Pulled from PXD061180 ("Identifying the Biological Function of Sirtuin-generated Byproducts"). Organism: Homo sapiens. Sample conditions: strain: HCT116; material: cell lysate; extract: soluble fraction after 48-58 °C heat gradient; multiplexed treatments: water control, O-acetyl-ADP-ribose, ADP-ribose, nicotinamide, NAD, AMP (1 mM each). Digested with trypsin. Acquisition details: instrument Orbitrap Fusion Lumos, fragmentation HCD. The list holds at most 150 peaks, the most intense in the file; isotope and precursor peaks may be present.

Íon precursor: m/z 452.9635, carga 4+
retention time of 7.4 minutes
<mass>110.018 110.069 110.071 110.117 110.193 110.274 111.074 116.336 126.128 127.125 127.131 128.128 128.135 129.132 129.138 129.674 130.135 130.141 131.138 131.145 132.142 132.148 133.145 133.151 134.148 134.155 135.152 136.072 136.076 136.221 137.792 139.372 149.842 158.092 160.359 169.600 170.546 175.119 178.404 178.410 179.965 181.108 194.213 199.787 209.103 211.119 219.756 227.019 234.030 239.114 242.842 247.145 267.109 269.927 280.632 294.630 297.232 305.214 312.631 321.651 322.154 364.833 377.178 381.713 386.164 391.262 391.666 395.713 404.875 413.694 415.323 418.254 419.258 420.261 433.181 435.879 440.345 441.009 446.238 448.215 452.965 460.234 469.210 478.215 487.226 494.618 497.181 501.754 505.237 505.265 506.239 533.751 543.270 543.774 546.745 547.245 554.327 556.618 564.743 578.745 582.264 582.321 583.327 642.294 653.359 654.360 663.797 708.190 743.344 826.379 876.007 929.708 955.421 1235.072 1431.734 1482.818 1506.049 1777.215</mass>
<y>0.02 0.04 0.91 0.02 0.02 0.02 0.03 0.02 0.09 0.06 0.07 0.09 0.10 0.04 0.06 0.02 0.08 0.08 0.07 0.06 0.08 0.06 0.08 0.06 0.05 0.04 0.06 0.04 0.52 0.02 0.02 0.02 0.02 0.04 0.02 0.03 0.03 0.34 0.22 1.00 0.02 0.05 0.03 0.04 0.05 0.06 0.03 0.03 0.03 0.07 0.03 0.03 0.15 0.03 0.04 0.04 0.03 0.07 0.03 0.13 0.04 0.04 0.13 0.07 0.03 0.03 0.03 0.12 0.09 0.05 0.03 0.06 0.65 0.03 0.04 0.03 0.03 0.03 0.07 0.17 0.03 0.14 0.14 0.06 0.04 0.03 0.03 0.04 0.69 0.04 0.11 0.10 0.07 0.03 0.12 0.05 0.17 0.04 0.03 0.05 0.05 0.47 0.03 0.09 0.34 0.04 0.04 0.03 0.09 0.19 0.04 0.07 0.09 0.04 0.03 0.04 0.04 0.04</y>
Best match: (tmtpro)-NYAHEM(ox)THGASDR
Match confidence: 99%
Theoretical neutral mass: 1807.8232 Da
Precursor error: +0.9 ppm
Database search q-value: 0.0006
Protein: Nck-associated protein 1 (NCKAP1, Q9Y2A7)
Species: Homo sapiens
Cleavage: one end was not made by the enzyme
Ions assigned: 175.119 y_1 +R; 377.178 y_3 +SD; 448.215 y_4 +A; 505.237 y_5 +G; 642.294 y_6 +H; 321.651 y_6++; 743.344 y_7 +T; 578.745 y_10++ +HEM(ox); 386.164 y_10+++; 419.258 b_1 +(tmtpro)-N; 582.321 b_2 +Y; 653.359 b_3 +A; 395.713 b_4++ +H; 460.234 b_5++ +E; 533.751 b_6++ +M(ox); 158.092 y_1-NH3; 487.226 y_5-H2O; 826.379 y_8-CH4SO; 955.421 y_9-CH4SO; 546.745 y_10-CH4SO++; 391.262 a_1; 554.327 a_2; 452.965 p++++; 181.108 int AH-CO; 209.103 int AH; 211.119 int TH-CO; 239.114 int TH; 267.109 int HE; 110.071 imm. H; 136.076 imm. Y; 305.214 cleaved tag; 126.128 reporter; 127.125 reporter; 127.131 reporter; 128.128 reporter; 128.135 reporter; 129.132 reporter; 129.138 reporter; 130.135 reporter; 130.141 reporter; 131.138 reporter; 131.145 reporter; 132.142 reporter; 132.148 reporter; 133.145 reporter; 133.151 reporter; 134.148 reporter; 134.155 reporter; 135.152 reporter; 322.154 y_6++ M+1; 420.261 b_1 M+1; 506.239 y_5 M+1; 547.245 y_10-CH4SO++ M+1; 583.327 b_2 M+1; 654.360 b_3 M+1